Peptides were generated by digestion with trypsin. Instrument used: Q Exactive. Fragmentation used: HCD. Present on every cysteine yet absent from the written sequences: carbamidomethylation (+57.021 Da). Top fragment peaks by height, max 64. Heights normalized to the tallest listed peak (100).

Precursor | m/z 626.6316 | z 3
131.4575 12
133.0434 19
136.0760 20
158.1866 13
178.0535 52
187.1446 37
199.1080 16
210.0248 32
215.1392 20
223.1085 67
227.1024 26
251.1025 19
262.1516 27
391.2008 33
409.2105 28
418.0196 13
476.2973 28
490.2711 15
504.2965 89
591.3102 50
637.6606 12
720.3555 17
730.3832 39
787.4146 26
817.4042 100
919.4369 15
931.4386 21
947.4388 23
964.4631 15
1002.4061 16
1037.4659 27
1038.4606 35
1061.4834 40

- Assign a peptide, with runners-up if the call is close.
  RYALPEGCNPETVESR
Confidence: 0.99

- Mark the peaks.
  imm. C(cam): 133.0434
imm. Y: 136.0760
int PE-28: 199.1080
int PE: 227.1024
y2: 262.1516
y3: 391.2008
y7(2+): 409.2105
a4: 476.2973
y4: 490.2711
b4: 504.2965
y5: 591.3102
y6: 720.3555
b6: 730.3832
b7: 787.4146
y7: 817.4042
y8: 931.4386
b8: 947.4388
b9: 1061.4834

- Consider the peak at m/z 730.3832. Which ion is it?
  m/z 730.3832 corresponds to b6, i.e. the first 6 residues (RYALPE), charge 1+.

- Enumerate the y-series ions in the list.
  y2, y3, y4, y5, y6, y7 and y8.

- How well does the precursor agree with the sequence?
  The mass error is -0.4 ppm, as the calculated m/z is 626.6319.